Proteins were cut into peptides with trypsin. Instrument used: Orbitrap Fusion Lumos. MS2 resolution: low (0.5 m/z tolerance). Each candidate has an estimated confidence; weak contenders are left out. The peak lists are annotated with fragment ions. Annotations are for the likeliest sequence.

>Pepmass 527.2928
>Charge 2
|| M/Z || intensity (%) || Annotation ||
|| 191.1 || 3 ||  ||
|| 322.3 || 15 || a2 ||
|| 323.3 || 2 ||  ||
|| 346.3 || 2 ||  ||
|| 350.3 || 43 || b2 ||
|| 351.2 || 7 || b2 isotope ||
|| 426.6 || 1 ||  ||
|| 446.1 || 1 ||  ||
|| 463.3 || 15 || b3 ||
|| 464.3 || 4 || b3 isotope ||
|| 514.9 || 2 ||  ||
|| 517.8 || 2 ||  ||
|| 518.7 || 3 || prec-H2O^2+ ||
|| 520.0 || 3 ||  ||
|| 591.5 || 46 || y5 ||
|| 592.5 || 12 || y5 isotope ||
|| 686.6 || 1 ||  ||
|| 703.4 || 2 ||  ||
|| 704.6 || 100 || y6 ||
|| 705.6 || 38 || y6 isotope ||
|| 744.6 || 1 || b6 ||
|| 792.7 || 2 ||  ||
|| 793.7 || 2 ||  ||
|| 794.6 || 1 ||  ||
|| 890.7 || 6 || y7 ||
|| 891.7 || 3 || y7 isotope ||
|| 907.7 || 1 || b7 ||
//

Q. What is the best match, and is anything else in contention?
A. YWLPLAYK (prob. 0.99)

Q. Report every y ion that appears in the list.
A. y5, y6 and y7.